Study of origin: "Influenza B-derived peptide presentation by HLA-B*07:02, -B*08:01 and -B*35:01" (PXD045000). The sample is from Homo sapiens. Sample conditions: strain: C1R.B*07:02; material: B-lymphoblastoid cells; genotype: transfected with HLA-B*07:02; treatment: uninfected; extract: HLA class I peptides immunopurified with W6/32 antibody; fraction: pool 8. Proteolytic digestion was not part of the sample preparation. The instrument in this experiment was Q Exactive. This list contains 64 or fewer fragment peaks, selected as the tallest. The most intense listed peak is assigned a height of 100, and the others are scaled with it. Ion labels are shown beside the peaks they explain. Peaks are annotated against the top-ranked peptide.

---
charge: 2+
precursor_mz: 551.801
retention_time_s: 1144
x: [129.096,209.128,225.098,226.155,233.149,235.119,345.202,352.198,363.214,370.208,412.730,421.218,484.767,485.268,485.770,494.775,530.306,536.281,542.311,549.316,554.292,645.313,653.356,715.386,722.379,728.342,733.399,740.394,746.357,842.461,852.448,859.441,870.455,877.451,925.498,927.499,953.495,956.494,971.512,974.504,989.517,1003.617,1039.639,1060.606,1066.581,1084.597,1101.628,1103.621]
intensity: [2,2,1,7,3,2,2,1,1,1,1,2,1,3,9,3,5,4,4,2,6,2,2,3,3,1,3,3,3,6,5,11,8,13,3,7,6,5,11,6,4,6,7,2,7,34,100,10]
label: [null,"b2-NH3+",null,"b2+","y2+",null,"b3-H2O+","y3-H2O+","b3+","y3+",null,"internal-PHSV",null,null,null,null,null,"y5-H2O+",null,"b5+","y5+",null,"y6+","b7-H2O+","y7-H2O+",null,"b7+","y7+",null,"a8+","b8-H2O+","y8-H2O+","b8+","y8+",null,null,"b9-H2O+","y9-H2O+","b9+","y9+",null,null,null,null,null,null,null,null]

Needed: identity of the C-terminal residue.
Leucine or isoleucine, written L/I.

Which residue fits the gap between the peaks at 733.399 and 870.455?
Between the peaks lies a gap of 137.056, matching histidine (H), for which the residue mass is 137.059.

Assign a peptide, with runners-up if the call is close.
- KPHSVPSHTL	0.90

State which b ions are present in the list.
b2, b3, b5, b7, b8 and b9.

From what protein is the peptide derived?
Rho guanine nucleotide exchange factor 7 (ARHGEF7, Q14155), residues 588 to 597.

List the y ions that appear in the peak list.
y2, y3, y5, y6, y7, y8 and y9.